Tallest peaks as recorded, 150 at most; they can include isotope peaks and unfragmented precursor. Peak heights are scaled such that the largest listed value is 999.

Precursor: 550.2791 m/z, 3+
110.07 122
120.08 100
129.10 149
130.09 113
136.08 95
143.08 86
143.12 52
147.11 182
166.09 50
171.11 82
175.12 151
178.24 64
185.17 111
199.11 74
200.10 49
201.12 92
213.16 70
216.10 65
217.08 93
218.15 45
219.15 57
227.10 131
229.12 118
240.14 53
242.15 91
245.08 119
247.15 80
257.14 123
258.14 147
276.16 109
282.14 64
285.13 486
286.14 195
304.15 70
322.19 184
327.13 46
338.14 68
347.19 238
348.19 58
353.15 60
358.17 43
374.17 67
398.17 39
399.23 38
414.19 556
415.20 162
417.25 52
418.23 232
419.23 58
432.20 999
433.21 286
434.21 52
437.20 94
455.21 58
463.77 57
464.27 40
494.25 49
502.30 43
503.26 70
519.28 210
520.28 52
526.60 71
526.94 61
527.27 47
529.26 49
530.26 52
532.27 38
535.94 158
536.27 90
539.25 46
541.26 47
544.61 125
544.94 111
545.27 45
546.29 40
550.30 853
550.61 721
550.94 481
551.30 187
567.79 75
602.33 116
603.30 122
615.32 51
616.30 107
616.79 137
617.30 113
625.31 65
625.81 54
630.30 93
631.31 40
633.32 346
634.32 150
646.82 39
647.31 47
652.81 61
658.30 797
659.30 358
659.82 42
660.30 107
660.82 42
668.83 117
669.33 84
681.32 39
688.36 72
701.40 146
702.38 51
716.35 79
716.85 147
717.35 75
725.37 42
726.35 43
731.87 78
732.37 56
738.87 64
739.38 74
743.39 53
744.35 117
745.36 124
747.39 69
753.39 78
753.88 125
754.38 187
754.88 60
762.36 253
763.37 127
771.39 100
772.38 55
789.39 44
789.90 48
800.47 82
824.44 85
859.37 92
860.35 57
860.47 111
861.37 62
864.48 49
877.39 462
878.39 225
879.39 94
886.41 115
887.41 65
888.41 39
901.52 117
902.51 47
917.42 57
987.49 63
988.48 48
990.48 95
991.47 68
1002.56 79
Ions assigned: 129.10 = y1-H2O, 130.09 = y1-NH3, 143.08 = b2, 147.11 = y1, 200.10 = b3, 201.12 = y2-NH3, 218.15 = y2, 417.25 = y4, 526.60 = y16³⁺, 526.94 = y16³⁺ 13C, 527.27 = y16³⁺ 13C2, 544.61 = prec-NH3³⁺, 616.79 = y12-NH3²⁺, 617.30 = y12-NH3²⁺ 13C, 625.31 = y12²⁺, 625.81 = y12²⁺ 13C, 659.82 = y13-H2O²⁺, 668.83 = y13²⁺, 669.33 = y13²⁺ 13C, 716.85 = y14-NH3²⁺, 717.35 = y14-NH3²⁺ 13C, 725.37 = y14²⁺, 745.36 = y15-NH3²⁺, 753.88 = y15²⁺, 754.38 = y15²⁺ 13C, 754.88 = y15²⁺ 13C2, 789.39 = y16²⁺, 789.90 = y16²⁺ 13C
ID: AAGISPSPTLAIDAQAK and a calcium ion in place of two protons (+37.947 Da), position not fixed by the fragments (about even, 40%); or something else (about even, 60%)
Precursor neutral mass: 1647.815 Da

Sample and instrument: Organism of origin: Moorella thermoacetica ATCC 39073. Sample conditions: strain: ATCC 39073. Digestion protease: trypsin. Note that the data were acquired on Orbitrap Fusion Lumos with HCD fragmentation.